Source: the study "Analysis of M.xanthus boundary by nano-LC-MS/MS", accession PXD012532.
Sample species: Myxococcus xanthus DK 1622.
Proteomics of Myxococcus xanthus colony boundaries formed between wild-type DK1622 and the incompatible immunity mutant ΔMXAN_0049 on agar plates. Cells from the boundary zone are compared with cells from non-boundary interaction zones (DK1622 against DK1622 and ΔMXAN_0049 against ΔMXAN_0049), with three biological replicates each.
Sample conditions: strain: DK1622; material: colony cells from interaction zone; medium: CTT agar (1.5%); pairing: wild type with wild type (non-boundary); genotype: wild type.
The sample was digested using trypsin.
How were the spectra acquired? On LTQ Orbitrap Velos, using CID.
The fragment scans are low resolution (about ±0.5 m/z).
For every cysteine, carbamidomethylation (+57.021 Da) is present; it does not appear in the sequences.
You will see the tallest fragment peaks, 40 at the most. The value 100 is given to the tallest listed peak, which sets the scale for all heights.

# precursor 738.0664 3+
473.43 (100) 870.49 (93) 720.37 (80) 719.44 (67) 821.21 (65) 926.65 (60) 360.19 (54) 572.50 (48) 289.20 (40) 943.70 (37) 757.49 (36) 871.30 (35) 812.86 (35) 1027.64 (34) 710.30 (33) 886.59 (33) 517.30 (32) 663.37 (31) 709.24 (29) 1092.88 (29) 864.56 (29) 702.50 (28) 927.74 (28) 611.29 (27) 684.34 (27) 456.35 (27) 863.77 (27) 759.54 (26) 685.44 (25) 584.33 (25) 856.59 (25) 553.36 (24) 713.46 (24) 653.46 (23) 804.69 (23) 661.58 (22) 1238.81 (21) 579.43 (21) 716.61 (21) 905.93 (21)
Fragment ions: {"289.20": "y2 +NR", "360.19": "y3 +A", "473.43": "y4 +L", "572.50": "y5 +V", "757.49": "y7 +NA", "886.59": "y8 +E", "943.70": "y9 +G", "684.34": "b7", "1027.64": "b10 +LMV", "821.21": "b16++", "870.49": "b17++ +V", "456.35": "y4-NH3", "584.33": "y11-H2O++", "719.44": "b14-H2O++"}
Peptide matches:
  MISGPVVLMVLEGENAVLANR (confidence 0.99)
Mods: none | Explained intensity: 47% | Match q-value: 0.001 | Protein's organism: Myxococcus xanthus | Peptide ends: one end was not made by the enzyme